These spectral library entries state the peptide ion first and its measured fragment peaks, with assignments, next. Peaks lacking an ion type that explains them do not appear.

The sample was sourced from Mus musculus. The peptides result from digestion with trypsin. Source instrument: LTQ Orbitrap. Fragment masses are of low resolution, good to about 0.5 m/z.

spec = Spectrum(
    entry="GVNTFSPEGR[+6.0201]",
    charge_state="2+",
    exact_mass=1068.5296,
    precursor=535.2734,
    mz=[372.29, 448.12, 457.27, 464.22, 501.10, 519.02, 520.10, 526.26, 551.20, 552.21, 588.19, 606.08, 698.36, 699.22, 799.27, 913.34],
    intensity=[0.05, 0.08, 0.10, 0.15, 0.14, 0.22, 0.02, 1.00, 0.58, 0.03, 0.06, 0.07, 0.16, 0.02, 0.05, 0.06],
    annotation=["b4", "y8-H2O++", "y8++", "y4", "b5-H2O", "b5", "b5 iso1", "prec-H2O++", "y5", "y5 iso1", "b6-H2O", "b6", "y6", "y6 iso1", "y7", "y8"]
)
Confidence in the match: 0.99

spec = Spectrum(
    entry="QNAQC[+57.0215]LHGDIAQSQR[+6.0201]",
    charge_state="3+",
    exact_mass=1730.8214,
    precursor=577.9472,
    mz=[296.99, 396.42, 417.83, 446.18, 509.30, 524.28, 560.16, 565.68, 569.29, 572.11, 595.50, 596.34, 645.76, 668.75, 697.26, 708.43, 709.76, 745.33, 823.43, 880.41],
    intensity=[0.13, 0.28, 0.32, 0.10, 0.31, 0.51, 1.00, 0.57, 0.33, 0.30, 0.64, 0.20, 0.77, 0.12, 0.23, 0.28, 0.18, 0.43, 0.10, 0.52],
    annotation=["b3-NH3", "y3", "b7-H2O++", "b8-H2O++", "y9++", "y4", "b10-H2O++", "y10++", "b10++", "prec-H2O+++", "y5", "y5 iso1", "y11++", "b12++", "b6-H2O", "y6", "y12++", "y13++", "y7", "y8"]
)
Confidence in the match: 0.99

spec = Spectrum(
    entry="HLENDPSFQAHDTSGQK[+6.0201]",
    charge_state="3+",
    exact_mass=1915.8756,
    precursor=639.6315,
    mz=[223.23, 251.14, 362.22, 526.35, 591.29, 592.19, 609.24, 610.35, 646.04, 654.98, 696.35, 769.37, 778.37, 793.44, 824.98, 833.79, 849.54, 882.93, 890.63, 940.46, 977.48, 1139.47],
    intensity=[0.03, 0.10, 0.06, 0.08, 0.03, 0.04, 0.62, 0.08, 0.18, 1.00, 0.03, 0.11, 0.10, 0.03, 0.30, 0.36, 0.08, 0.08, 0.21, 0.02, 0.06, 0.05],
    annotation=["a2", "b2", "b3-H2O", "y5", "b5-H2O", "b5-NH3", "b5", "b5 iso1", "y12-H2O++", "y12++", "b12++", "y14++", "y7", "b7", "y15-H2O++", "y15++", "y8", "b16++", "y16++", "b8", "y9", "b10"]
)
Confidence in the match: 0.99

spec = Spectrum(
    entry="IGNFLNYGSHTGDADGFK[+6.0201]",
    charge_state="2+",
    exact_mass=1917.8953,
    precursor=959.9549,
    mz=[357.33, 525.40, 543.32, 715.39, 744.61, 805.36, 816.49, 817.39, 818.17, 822.47, 879.39, 884.03, 903.61, 950.96, 1040.56, 1097.57, 1098.62, 1103.55, 1104.68, 1204.46, 1205.56, 1260.54, 1359.69, 1374.49, 1375.54, 1376.66, 1377.65, 1487.61, 1488.72, 1545.61, 1546.79, 1562.65, 1563.66],
    intensity=[0.48, 0.14, 0.57, 0.34, 0.14, 0.20, 0.56, 0.12, 0.38, 0.13, 0.12, 0.14, 0.24, 0.92, 0.24, 1.00, 0.36, 0.29, 0.17, 0.24, 0.13, 0.61, 0.15, 0.78, 0.41, 0.61, 0.39, 0.16, 0.16, 0.23, 0.12, 0.89, 0.70],
    annotation=["y3", "y5-H2O", "y5", "y7", "y14++", "b7-NH3", "y8", "y8 iso1", "y15++", "b7", "b8", "b17++", "y17++", "prec-H2O++", "y10", "y11", "y11 iso1", "b10", "b10 iso1", "b11", "b11 iso1", "y12", "b13-NH3", "y13", "y13 iso1", "b13", "b13 iso1", "y14", "y14 iso1", "b15-NH3", "b15-NH3 iso1", "b15", "b15 iso1"]
)
Confidence in the match: 0.99

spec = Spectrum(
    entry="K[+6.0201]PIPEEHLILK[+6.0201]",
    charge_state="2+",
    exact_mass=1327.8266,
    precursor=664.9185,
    mz=[327.29, 345.45, 492.99, 598.00, 655.80, 984.61, 985.64, 1063.65, 1064.74, 1097.65],
    intensity=[0.06, 0.03, 0.07, 0.03, 1.00, 0.18, 0.04, 0.05, 0.01, 0.02],
    annotation=["b3-H2O", "b3", "y8++", "y10++", "prec-H2O++", "y8", "y8 iso1", "b9", "b9 iso1", "y9"]
)
Confidence in the match: 0.99

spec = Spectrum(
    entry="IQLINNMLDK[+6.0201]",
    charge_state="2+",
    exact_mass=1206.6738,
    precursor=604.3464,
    mz=[355.27, 538.90, 595.35, 740.15, 853.18, 854.20, 966.34, 967.53],
    intensity=[0.14, 0.10, 0.36, 0.32, 0.43, 0.06, 1.00, 0.09],
    annotation=["b3", "y9-H2O++", "prec-H2O++", "y6", "y7", "y7 iso1", "y8", "y8 iso1"]
)
Confidence in the match: 0.98